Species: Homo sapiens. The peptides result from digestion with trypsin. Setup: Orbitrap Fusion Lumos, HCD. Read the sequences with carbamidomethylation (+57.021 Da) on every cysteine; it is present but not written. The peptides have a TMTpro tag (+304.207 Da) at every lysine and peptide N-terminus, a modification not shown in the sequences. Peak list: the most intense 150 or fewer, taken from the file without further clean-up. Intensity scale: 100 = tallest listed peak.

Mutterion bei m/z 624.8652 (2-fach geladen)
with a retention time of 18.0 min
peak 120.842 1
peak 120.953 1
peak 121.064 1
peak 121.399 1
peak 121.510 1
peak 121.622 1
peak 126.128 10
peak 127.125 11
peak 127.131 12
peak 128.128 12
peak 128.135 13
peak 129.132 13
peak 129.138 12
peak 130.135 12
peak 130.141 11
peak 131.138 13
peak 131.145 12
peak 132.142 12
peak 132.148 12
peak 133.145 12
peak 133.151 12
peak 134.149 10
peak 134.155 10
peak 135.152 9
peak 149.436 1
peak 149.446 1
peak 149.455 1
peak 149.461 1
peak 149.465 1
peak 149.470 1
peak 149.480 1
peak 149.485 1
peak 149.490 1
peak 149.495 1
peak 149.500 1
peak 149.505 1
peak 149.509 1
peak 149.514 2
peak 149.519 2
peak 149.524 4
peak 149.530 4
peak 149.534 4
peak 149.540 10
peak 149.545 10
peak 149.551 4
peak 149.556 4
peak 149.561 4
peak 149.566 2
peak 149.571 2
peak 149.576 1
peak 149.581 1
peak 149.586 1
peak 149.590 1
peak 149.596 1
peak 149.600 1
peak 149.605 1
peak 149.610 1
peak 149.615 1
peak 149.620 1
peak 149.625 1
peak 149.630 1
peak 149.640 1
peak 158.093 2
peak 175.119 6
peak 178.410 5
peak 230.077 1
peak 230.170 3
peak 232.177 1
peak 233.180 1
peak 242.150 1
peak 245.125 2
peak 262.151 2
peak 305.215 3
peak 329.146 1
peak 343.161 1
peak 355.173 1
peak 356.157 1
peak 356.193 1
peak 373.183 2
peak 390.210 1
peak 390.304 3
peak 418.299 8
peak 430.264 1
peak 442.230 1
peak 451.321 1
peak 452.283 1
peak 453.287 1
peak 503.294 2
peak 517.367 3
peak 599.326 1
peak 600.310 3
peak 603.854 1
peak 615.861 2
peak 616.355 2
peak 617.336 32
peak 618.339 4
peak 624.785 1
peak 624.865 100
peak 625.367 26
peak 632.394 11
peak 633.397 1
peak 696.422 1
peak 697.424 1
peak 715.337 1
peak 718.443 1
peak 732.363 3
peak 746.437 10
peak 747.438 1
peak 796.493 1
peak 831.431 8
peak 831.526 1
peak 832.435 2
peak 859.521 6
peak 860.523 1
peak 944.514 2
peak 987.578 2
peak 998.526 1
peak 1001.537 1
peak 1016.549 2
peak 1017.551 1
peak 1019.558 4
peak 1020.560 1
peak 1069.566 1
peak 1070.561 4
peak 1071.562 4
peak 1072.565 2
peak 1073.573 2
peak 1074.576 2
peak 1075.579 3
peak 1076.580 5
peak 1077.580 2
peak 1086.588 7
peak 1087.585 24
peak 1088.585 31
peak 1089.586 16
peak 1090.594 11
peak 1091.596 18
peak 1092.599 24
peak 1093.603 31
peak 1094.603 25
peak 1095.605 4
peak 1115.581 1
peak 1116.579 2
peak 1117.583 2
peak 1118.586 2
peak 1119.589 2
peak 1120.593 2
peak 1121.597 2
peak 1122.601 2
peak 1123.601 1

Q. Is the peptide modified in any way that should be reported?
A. The answer is no.

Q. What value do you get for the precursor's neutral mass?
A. 1247.716 Da, from (m/z − 1.00728) × 2.

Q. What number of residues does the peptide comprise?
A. Number of residues: 8.

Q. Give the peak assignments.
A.
126.128  tag reporter
127.125  tag reporter
127.131  tag reporter
128.128  tag reporter
128.135  tag reporter
129.132  tag reporter
129.138  tag reporter
130.135  tag reporter
130.141  tag reporter
131.138  tag reporter
131.145  tag reporter
132.142  tag reporter
132.148  tag reporter
133.145  tag reporter
133.151  tag reporter
134.149  tag reporter
134.155  tag reporter
135.152  tag reporter
158.093  y1-NH3
175.119  y1
245.125  y2-NH3
262.151  y2
305.215  whole tag
329.146  int VDN
343.161  int DNL
356.193  int NLQ
373.183  y3-NH3
390.210  y3
390.304  a1
418.299  b1
442.230  int VDNL
503.294  y4
517.367  b2
599.326  y5-H2O
600.310  y5-NH3
615.861  precursor-H2O++
616.355  precursor-NH3++
617.336  y5
618.339  y5 M+1
624.865  precursor++
625.367  precursor++ M+1
632.394  b3
633.397  b3 M+1
715.337  y6-NH3
718.443  a4
732.363  y6
746.437  b4
747.438  b4 M+1
831.431  y7
831.526  a5
832.435  y7 M+1
859.521  b5
860.523  b5 M+1
987.578  b6

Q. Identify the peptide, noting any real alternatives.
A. IVDNLQSR (99%)

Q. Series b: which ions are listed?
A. b1, b2, b3, b4, b5 and b6.